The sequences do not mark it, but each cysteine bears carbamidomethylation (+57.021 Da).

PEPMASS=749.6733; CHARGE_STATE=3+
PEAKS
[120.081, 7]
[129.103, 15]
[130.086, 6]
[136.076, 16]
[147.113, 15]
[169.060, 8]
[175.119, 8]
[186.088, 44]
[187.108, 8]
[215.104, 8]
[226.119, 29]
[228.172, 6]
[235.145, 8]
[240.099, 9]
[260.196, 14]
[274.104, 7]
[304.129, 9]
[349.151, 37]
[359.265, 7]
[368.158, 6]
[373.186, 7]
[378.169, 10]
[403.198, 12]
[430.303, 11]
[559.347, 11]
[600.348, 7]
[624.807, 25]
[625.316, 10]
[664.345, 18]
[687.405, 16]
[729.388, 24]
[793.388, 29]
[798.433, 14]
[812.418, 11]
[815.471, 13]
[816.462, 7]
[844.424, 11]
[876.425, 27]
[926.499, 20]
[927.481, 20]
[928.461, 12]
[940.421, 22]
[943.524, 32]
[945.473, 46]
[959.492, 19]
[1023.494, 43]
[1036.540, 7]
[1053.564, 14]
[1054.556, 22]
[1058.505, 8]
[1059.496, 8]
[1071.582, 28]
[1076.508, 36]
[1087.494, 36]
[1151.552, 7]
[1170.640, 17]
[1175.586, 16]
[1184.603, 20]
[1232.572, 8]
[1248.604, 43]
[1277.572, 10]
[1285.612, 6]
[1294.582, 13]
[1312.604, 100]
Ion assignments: 175.119 y1 +R; 664.345 y5; 793.388 y6 +E; 940.421 y7 +M[Oxidation]; 1087.494 y8 +F; 1312.604 y10 +PQ; 186.088 b2 +AN; 349.151 b3 +Y; 600.348 y5-CH4SO; 729.388 y6-CH4SO; 876.425 y7-CH4SO; 1023.494 y8-CH4SO; 1151.552 y9-CH4SO; 1248.604 y10-CH4SO; 1294.582 y10-H2O; 169.060 b2-NH3; 274.104 int(SGE); 373.186 int(PQF); 378.169 int(YVD); 120.081 imm. F; 136.076 imm. Y
Match: ANYVDVSGEPQFM[Oxidation]ETM[Oxidation]QLR
Conf.: 90%
Modifications: oxidation on M13 and oxidation on M16
Calculated monoisotopic mass: 2245.9984 Da
Share of listed intensity explained: 45%
Bonds covered: 8 of 18
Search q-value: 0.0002
From protein: Saccharopine dehydrogenase-like oxidoreductase (LOC113496382, A0A7E5VSQ4)
Organism: Trichoplusia ni
Stretches of unproven order: A1-N2, V4-E9, P10-Q11, T15-L18

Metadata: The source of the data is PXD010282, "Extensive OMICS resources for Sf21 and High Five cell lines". The study's record names Spodoptera frugiperda and Trichoplusia ni. Sample conditions: strain: High Five; material: cells; extract: tryptic peptides, high pH reversed-phase prefractionated; method: MaxQuant Andromeda peak list, HCD FTMS. Protease for the digest: trypsin. Processing: isotope clusters collapsed and converted to charge 1; other peaks left as measured.